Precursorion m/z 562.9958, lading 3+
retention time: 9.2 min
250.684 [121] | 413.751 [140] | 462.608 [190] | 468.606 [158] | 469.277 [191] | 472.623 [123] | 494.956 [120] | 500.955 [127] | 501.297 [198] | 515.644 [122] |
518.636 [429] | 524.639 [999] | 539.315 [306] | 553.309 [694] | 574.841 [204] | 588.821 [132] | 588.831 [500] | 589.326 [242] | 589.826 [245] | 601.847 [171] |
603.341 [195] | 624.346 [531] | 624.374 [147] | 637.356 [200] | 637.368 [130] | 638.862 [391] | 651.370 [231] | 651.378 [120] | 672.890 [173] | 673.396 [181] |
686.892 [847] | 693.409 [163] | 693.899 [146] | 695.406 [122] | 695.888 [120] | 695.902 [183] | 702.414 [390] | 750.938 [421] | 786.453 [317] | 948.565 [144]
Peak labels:
y15++ 695.89
y17+++ +PK 539.32
b6+ 553.31
b7+ +A 624.35
b13++ 588.83
b14++ +P 637.36
b15++ +V 686.89
b16++ +K 750.94
b17++ +A 786.45
Ranked matches:
  APKGAQAPKGAQAPVKAP - 0.90
Mass error: +4.7 ppm | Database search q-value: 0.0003 | Neutral mass: 1685.966 Da | Order not fixed by the main ion series: P2-K3, G4-Q6, P8-A13

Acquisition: The biological material was derived from Mus musculus. Conditions of this sample: material: muscle; extract: endogenous peptide extract. The workflow contained no protease digestion step. Acquired on timsTOF HT.